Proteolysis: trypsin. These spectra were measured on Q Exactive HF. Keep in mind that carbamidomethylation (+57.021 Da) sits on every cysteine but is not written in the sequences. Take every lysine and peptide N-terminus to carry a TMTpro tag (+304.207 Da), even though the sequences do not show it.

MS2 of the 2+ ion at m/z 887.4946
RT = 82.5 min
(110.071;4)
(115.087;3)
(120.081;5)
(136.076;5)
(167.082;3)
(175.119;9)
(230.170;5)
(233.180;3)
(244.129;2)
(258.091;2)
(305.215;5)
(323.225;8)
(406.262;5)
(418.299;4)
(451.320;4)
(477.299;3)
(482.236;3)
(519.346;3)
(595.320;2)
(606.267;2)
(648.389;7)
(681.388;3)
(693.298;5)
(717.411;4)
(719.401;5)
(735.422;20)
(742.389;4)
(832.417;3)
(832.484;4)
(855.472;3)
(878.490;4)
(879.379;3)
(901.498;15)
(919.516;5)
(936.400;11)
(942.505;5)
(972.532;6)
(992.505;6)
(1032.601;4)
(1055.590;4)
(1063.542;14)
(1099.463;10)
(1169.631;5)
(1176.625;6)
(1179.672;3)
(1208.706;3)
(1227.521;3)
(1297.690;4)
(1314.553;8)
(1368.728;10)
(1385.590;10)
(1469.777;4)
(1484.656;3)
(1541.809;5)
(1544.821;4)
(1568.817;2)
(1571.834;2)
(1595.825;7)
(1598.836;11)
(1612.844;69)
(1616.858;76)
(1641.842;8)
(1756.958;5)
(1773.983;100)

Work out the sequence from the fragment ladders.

Since the precursor at m/z 887.4946 has charge 2+, its neutral mass is 1772.975 Da.

Starting from water plus a proton (19.018), the y series reads from the C-terminus:
y1 175.119: +156.101 = R
y 482.236: +307.117 = tentatively C(+57.02) + F, order unknown
y 595.320: +113.084 = L/I
y 742.389: +147.069 = F
y 855.472: +113.083 = L/I
y 942.505: +87.033 = S
y 1055.590: +113.085 = L/I
y 1169.631: +114.041 = N
y 1297.690: +128.059 = Q
y 1368.728: +71.038 = A
Step from the last y ion to MH+: 405.25 = T with the terminal +304.21

Stepping through the b ions from the N-terminus, beginning from a proton (1.007):
b1 406.262: +405.255 = T with the terminal +304.21
b2 477.299: +71.037 = A
b4 719.401: +242.102 = tentatively N + Q, order unknown
b5 832.484: +113.083 = L/I
b6 919.516: +87.032 = S
b7 1032.601: +113.085 = L/I
b8 1179.672: +147.071 = F

That gives TAQNLSLFL[307.117 Da]R; these steps do not settle the rest. L = Leu or Ile.

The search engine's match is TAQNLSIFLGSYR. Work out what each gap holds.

- GSY: calculated 307.117, observed 307.117
Total: 1772.975 Da calculated, 1772.975 Da from the precursor.

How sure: 99%
Peak identities:
m/z 175.12: y1
m/z 482.24: y4
m/z 595.32: y5
m/z 742.39: y6
m/z 855.47: y7
m/z 942.51: y8
m/z 1055.59: y9
m/z 1169.63: y10
m/z 1297.69: y11
m/z 1368.73: y12
m/z 406.26: b1
m/z 477.30: b2
m/z 719.40: b4
m/z 832.48: b5
m/z 919.52: b6
m/z 1032.60: b7
m/z 1179.67: b8
m/z 901.50: b6-H2O
m/z 878.49: precursor-H2O++
m/z 1773.98: precursor
m/z 120.08: imm(F)
m/z 136.08: imm(Y)
m/z 305.22: tag ion